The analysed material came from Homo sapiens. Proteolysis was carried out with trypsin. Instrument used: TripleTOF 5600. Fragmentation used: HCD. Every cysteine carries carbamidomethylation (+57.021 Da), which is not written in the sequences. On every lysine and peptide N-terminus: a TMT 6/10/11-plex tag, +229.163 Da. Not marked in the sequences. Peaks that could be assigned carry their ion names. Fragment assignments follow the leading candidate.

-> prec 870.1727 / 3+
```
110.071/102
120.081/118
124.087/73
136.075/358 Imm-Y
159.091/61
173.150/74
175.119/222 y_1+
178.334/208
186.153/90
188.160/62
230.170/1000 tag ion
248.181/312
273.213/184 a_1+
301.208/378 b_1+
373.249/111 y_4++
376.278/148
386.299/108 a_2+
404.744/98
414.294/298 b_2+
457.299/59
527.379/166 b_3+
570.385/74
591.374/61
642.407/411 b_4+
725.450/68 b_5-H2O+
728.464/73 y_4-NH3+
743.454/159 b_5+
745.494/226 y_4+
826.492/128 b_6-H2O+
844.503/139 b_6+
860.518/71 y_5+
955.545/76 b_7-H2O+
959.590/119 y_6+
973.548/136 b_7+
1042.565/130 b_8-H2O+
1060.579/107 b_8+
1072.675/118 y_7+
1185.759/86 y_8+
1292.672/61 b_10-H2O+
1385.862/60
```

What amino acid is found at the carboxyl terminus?
Arginine (R)

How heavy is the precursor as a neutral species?
The value is 2607.496 Da, the product of (m/z − 1.00728) and 3.

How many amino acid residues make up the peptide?
The peptide has 19 residues.

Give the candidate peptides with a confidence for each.
1) AIIDTTESYSLLIVDKVNR: 99%

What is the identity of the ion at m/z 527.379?
m/z 527.379 is due to b_3+, that is, the first 3 residues (AII), charge 1+.

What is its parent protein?
Titin (TTN, Q8WZ42), residues 30418 to 30436.

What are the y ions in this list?
y1, y4, y5, y6, y7 and y8.